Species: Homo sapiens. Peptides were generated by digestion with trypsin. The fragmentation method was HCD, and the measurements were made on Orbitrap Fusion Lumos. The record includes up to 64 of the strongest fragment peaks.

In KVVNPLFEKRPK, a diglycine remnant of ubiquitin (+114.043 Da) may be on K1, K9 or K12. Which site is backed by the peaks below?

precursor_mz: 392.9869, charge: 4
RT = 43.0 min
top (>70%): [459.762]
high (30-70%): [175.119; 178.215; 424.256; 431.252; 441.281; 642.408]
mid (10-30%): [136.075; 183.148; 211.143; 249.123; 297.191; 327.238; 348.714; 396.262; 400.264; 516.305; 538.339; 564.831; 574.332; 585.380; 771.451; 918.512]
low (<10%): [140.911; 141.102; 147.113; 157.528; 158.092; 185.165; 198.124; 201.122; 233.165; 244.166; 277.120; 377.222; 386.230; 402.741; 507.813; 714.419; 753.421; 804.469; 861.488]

The modification is assigned to K9: KVVNPLFEK[GG]RPK. Localization to K9 is in line with y1 at 147.113, y2 at 244.166 and y3 at 400.264; localization to K12 is not. Judged by y6^2+ at 459.762, y4 at 642.408 and y5 at 771.451, the fit is to K9 and not to K1.

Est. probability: 0.99
Annotation:
* 147.113 = y1
* 244.166 = y2
* 400.264 = y3
* 642.408 = y4
* 771.451 = y5
* 386.230 = y5^2+
* 918.512 = y6
* 459.762 = y6^2+
* 516.305 = y7^2+
* 564.831 = y8^2+
* 327.238 = b3
* 441.281 = b4
* 538.339 = b5
* 377.222 = y5-18^2+
* 211.143 = b2-17
* 424.256 = b4-17
* 249.123 = int(FE-28)
* 277.120 = int(FE)